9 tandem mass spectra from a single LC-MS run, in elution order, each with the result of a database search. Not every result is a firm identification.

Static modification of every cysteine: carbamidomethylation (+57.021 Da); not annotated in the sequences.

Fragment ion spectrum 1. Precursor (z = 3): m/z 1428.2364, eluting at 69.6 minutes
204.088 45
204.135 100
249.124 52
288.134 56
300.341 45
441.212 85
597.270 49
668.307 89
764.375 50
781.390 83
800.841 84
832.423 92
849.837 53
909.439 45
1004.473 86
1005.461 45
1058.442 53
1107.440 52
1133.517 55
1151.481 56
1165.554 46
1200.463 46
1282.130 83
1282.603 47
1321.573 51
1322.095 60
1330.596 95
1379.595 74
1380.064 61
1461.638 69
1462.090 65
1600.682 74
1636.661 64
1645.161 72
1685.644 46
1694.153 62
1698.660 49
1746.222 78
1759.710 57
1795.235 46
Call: FTGYQAIQQQSSSETEGEGGNTADAS(ph)S(ph)EEEGDRVEEDGK - very likely, 85%
Molecular formula: C165H254N48O82P2; Theoretical neutral mass: 4281.6656 Da; Protein: Hepatoma-derived growth factor-related protein 3 (HDGFL3, Q9Y3E1); Observed mass: 4281.687 Da
Peaks accounted for:
- 204.135: y2
- 832.423: y7
- 1004.473: y9
- 1133.517: y10
- 249.124: b2
- 597.270: b5
- 668.307: b6
- 781.390: b7
- 909.439: b8
- 1165.554: b10
- 1698.660: y15-H3PO4
- 849.837: y15-H3PO4²⁺
- 1107.440: y21-H3PO4²⁺
- 1200.463: y23-H3PO4²⁺
- 288.134: b3-H2O
- 764.375: b7-NH3

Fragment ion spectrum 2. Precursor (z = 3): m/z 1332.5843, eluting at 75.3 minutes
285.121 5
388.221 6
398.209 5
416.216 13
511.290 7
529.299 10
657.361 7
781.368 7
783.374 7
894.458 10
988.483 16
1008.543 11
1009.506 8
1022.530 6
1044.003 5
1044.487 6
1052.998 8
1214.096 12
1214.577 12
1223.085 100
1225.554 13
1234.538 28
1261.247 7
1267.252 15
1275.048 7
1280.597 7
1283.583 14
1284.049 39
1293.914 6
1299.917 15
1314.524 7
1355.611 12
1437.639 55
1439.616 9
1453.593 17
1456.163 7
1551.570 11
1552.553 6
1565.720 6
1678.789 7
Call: SGSALLQS(ph)QSS(ph)TEDPKDEPAELKPDSEDLSSQSSASK - long shot, 25% or SGSALLQS(ph)QS(ph)STEDPKDEPAELKPDSEDLSSQSSASK - long shot, 25% or SGSALLQSQS(ph)S(ph)TEDPKDEPAELKPDSEDLSSQSSASK - long shot, 20% or SGSALLQS(ph)QSST(ph)EDPKDEPAELKPDSEDLSSQSSASK - long shot, 5%
The site of the modification is ambiguous.
Observed mass: 3994.731 Da
Peaks accounted for (top candidate):
- 781.368: y8
- 894.458: y9
- 1225.554: y12
- 1437.639: y14
- 1565.720: y15
- 783.374: y15²⁺
- 1678.789: y16
- 988.483: y19²⁺
- 1052.998: y20²⁺
- 1223.085: y23²⁺
- 1280.597: y24²⁺
- 416.216: b5
- 529.299: b6
- 657.361: b7
- 1551.570: b14
- 1044.003: y20-H2O²⁺
- 1044.487: y20-NH3²⁺
- 1214.096: y23-H2O²⁺
- 1214.577: y23-NH3²⁺
- 285.121: b4-H2O
- 398.209: b5-H2O
- 511.290: b6-H2O
- 1453.593: b14-H3PO4
- 388.221: a5
- 1299.917: p-H3PO4³⁺

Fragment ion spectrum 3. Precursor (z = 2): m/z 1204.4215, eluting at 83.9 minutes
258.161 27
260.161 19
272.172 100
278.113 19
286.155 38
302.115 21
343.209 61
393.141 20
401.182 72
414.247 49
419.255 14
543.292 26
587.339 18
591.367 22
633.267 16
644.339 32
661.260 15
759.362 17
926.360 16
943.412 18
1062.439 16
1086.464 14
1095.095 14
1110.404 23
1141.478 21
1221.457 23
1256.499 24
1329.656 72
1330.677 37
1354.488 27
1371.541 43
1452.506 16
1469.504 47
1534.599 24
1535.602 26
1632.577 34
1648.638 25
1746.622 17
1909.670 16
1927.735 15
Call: VWDYNYDDES(ph)DS(ph)DTEAAPR - near certain, 99%
Molecular formula: C95H132N24O46P2; Theoretical neutral mass: 2406.8203 Da; Protein: Interferon alpha/beta receptor 2 (IFNAR2, P48551); Observed mass: 2406.828 Da
Peaks accounted for:
- 272.172: y2
- 343.209: y3
- 414.247: y4
- 543.292: y5
- 644.339: y6
- 759.362: y7
- 926.360: y8
- 286.155: b2
- 401.182: b3
- 943.412: y9-H3PO4
- 1110.404: y10-H3PO4
- 1354.488: y12-H3PO4
- 1469.504: y13-H3PO4
- 1632.577: y14-H3PO4
- 1746.622: y15-H3PO4
- 1909.670: y16-H3PO4
- 661.260: b5-NH3
- 258.161: a2
- 278.113: int(YN)
- 302.115: int(WD)
- 393.141: int(DYN)

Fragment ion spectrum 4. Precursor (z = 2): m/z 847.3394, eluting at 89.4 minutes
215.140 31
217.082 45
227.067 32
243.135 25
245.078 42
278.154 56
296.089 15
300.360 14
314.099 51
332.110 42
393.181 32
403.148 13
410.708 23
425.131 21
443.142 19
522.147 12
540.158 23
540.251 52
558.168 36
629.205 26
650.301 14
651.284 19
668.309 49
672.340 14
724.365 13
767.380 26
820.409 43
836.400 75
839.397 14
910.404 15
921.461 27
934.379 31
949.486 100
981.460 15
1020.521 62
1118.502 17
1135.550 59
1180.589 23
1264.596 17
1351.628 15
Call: EDSEDALS(ph)VQFDMK - near certain, 99%
Molecular formula: C67H105N16O31PS; Theoretical neutral mass: 1692.6590 Da; Protein: Synergin gamma (SYNRG, Q9UMZ2); Observed mass: 1692.664 Da
Peaks accounted for:
- 278.154: y2
- 393.181: y3
- 540.251: y4
- 668.309: y5
- 767.380: y6
- 934.379: y7
- 1118.502: y9
- 245.078: b2
- 332.110: b3
- 650.301: y5-H2O
- 651.284: y5-NH3
- 836.400: y7-H3PO4
- 949.486: y8-H3PO4
- 1020.521: y9-H3PO4
- 1135.550: y10-H3PO4
- 1264.596: y11-H3PO4
- 1351.628: y12-H3PO4
- 227.067: b2-H2O
- 314.099: b3-H2O
- 443.142: b4-H2O
- 558.168: b5-H2O
- 629.205: b6-H2O
- 217.082: a2
- 403.148: int(SEDA)

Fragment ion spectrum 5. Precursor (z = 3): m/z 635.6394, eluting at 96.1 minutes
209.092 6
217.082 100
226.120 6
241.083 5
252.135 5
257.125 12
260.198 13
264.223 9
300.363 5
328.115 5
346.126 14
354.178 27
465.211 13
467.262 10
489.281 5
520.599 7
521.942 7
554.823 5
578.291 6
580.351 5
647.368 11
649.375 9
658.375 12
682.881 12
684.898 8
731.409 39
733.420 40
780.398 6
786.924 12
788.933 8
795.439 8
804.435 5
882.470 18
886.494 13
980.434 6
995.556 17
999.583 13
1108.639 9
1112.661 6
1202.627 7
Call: SEEPAGQILSHLS(ph)SELK - toss-up, 55% or SEEPAGQILSHLSS(ph)ELK - toss-up, 45%
The site of the modification is ambiguous.
Protein: Serine/arginine repetitive matrix protein 2 (SRRM2, Q9UQ35); Observed mass: 1903.896 Da
Peaks accounted for (top candidate):
- 260.198: y2
- 780.398: y14²⁺
- 520.599: y14³⁺
- 217.082: b2
- 346.126: b3
- 658.375: y6-H3PO4
- 795.439: y7-H3PO4
- 882.470: y8-H3PO4
- 995.556: y9-H3PO4
- 1108.639: y10-H3PO4
- 554.823: y10-H3PO4²⁺
- 647.368: y12-H3PO4²⁺
- 682.881: y13-H3PO4²⁺
- 731.409: y14-H3PO4²⁺
- 328.115: b3-H2O
- 226.120: int(PAG)
- 257.125: int(AGQ)
- 354.178: int(PAGQ)
- 467.262: int(PAGQI)
- 580.351: int(PAGQIL)

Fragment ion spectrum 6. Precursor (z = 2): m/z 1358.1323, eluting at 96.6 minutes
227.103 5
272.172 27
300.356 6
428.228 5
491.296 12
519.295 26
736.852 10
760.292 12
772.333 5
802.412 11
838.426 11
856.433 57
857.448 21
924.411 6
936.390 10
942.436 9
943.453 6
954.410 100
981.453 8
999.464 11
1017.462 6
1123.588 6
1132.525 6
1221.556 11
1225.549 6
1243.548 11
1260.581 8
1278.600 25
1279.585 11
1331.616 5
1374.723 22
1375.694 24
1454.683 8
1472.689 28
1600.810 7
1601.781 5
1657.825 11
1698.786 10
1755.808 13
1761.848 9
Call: ETIQGTGSWGPEPPGPGIPPAYSS(ph)PR - likely, 80% or ETIQGTGSWGPEPPGPGIPPAYS(ph)SPR - long shot, 10%
The site of the modification is ambiguous.
Protein: Sentrin-specific protease 3 (SENP3, Q9H4L4); Observed mass: 2714.250 Da
Peaks accounted for (top candidate):
- 272.172: y2
- 760.292: y6
- 954.410: y8
- 1221.556: y11
- 1278.600: y12
- 1472.689: y14
- 736.852: y14²⁺
- 1698.786: y16
- 1755.808: y17
- 1017.462: b10
- 1243.548: b12
- 1761.848: b18
- 428.228: y4-H3PO4
- 856.433: y8-H3PO4
- 936.390: y8-H2O
- 1123.588: y11-H3PO4
- 1260.581: y12-H2O
- 1374.723: y14-H3PO4
- 1454.683: y14-H2O
- 1600.810: y16-H3PO4
- 1657.825: y17-H3PO4
- 942.436: b9-H2O
- 999.464: b10-H2O
- 1225.549: b12-H2O
- 227.103: int(PE)
- 519.295: int(PPGPGI)

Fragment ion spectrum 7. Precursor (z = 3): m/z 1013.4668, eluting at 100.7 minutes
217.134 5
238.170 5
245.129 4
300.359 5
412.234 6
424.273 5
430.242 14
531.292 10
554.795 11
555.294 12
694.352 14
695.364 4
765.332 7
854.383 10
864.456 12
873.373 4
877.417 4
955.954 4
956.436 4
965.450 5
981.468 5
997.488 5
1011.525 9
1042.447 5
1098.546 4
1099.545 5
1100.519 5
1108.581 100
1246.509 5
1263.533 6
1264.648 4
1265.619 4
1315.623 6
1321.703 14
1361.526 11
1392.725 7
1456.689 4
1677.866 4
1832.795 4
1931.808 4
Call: SRS(ph)VSSVAGMGM(ox)DPSTAGGVPFGLYTPASR - toss-up, 40% or S(ph)RSVSSVAGMGM(ox)DPSTAGGVPFGLYTPASR - long shot, 20% or SRSVS(ph)SVAGMGM(ox)DPSTAGGVPFGLYTPASR - long shot, 15% or SRSVSS(ph)VAGMGM(ox)DPSTAGGVPFGLYTPASR - long shot, 5%
The site of the modification is ambiguous.
Protein: E3 ubiquitin-protein ligase ZNRF1 (ZNRF1, Q8ND25); Observed mass: 3037.379 Da
Peaks accounted for (top candidate):
- 430.242: y4
- 531.292: y5
- 694.352: y6
- 864.456: y8
- 1011.525: y9
- 1108.581: y10
- 554.795: y10²⁺
- 1264.648: y12
- 1321.703: y13
- 1392.725: y14
- 1677.866: y17
- 854.383: b8
- 1042.447: b10
- 1246.509: b12
- 1361.526: b13
- 245.129: y2-NH3
- 412.234: b4-H3PO4
- 765.332: b7-H2O
- 1263.533: b13-H3PO4
- 1832.795: b20-H3PO4
- 965.450: b21-H3PO4²⁺
- 555.294: y10²⁺ 13C

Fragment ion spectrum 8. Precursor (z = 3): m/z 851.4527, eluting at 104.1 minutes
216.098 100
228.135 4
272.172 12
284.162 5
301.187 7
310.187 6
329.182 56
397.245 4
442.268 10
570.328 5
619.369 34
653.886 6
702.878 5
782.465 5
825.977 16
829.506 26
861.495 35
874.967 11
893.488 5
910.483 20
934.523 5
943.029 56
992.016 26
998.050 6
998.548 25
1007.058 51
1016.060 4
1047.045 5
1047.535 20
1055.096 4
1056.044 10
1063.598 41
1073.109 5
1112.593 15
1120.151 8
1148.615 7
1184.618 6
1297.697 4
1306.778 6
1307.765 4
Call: TNILQYASTRPPTLS(ph)PIPHIPR - very likely, 90% or TNILQYASTRPPT(ph)LSPIPHIPR - long shot, 10%
The site of the modification is ambiguous.
Molecular formula: C112H183N32O34P; Theoretical neutral mass: 2551.3312 Da; Protein: Retinoblastoma-associated protein (RB1, P06400); Observed mass: 2551.336 Da
Peaks accounted for (top candidate):
- 272.172: y2
- 619.369: y5
- 310.187: y5²⁺
- 829.506: y7
- 702.878: y12²⁺
- 874.967: y15²⁺
- 910.483: y16²⁺
- 992.016: y17²⁺
- 1056.044: y18²⁺
- 1112.593: y19²⁺
- 216.098: b2
- 329.182: b3
- 442.268: b4
- 570.328: b5
- 1148.615: b10
- 1306.778: y12-H3PO4
- 653.886: y12-H3PO4²⁺
- 782.465: y14-H3PO4²⁺
- 825.977: y15-H3PO4²⁺
- 861.495: y16-H3PO4²⁺
- 943.029: y17-H3PO4²⁺
- 1007.058: y18-H3PO4²⁺
- 1047.045: y18-H2O²⁺
- 1047.535: y18-NH3²⁺
- 1063.598: y19-H3PO4²⁺
- 1120.151: y20-H3PO4²⁺
- 301.187: a3
- 228.135: int(NI)

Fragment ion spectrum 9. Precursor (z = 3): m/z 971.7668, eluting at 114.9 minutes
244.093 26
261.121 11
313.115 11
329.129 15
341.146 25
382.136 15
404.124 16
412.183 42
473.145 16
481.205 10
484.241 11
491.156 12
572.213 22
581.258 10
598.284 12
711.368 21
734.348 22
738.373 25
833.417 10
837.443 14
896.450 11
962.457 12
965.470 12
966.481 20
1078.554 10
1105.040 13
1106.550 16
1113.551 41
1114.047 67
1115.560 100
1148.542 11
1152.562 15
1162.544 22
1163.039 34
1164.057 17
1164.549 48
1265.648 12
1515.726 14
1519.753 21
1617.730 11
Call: DGACSVPGVTENLGQS(ph)LWEVSESHFK - very likely, 85%
Molecular formula: C122H186N33O46PS; Theoretical neutral mass: 2912.2688 Da; Protein: Pannexin-1 (PANX1, Q96RD7); Observed mass: 2912.279 Da
Peaks accounted for:
- 734.348: y6
- 833.417: y7
- 962.457: y8
- 1148.542: y9
- 1162.544: y20²⁺
- 244.093: b3
- 404.124: b4
- 491.156: b5
- 1515.726: y13-H3PO4
- 1113.551: y20-H3PO4²⁺
- 473.145: b5-H2O
- 572.213: b6-H2O
- 484.241: int(PGVTE)
- 598.284: int(PGVTEN)
- 1114.047: y20-H3PO4²⁺ 13C
- 1163.039: y20²⁺ 13C

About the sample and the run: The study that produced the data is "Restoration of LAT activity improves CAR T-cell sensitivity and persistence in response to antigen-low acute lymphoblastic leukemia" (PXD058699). The analysed material came from Homo sapiens. Experimental condition: strain: Jurkat (CD22BBz CAR clone) co-incubated with NALM6; material: cells; time: 15 min co-incubation; extract: phosphopeptides (TiO2 and Fe-NTA enrichment); fraction: high pH fraction 6. The digesting enzyme was trypsin. Peptides were fragmented with HCD and the spectra were recorded on Q Exactive HF-X.